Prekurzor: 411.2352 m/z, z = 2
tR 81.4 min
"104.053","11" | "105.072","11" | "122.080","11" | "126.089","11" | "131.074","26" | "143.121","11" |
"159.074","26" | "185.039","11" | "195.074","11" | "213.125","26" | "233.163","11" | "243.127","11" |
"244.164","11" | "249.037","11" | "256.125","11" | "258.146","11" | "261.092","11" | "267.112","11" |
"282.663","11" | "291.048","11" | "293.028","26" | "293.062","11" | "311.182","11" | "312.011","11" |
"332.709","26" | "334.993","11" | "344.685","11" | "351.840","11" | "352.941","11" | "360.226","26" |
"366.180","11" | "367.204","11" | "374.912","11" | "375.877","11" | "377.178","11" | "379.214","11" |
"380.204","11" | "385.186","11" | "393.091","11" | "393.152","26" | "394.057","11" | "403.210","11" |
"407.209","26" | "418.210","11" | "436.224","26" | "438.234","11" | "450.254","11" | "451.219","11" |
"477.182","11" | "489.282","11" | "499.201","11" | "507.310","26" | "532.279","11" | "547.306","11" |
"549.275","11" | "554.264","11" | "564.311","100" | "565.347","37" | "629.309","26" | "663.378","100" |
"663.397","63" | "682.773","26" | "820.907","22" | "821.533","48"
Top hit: SAVGFGRK - high, 99%
Mods: none | Calculated mass: 820.4555 Da | Error: +0.4 ppm | Explained intensity: 25% | Cleavages seen: 4 of 7 | Order not fixed by the main ion series: S1-A2, G6-K8
Explained peaks: {"360.226": "y3", "507.310": "y4", "564.311": "y5", "282.663": "y5++", "663.397": "y6", "159.074": "b2", "258.146": "b3", "489.282": "y4-H2O", "547.306": "y5-NH3", "418.210": "int. GFGR"}

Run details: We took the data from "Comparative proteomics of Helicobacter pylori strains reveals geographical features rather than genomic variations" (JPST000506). Conditions of this sample: organism: Helicobacter pylori. Proteins were cut into peptides with trypsin.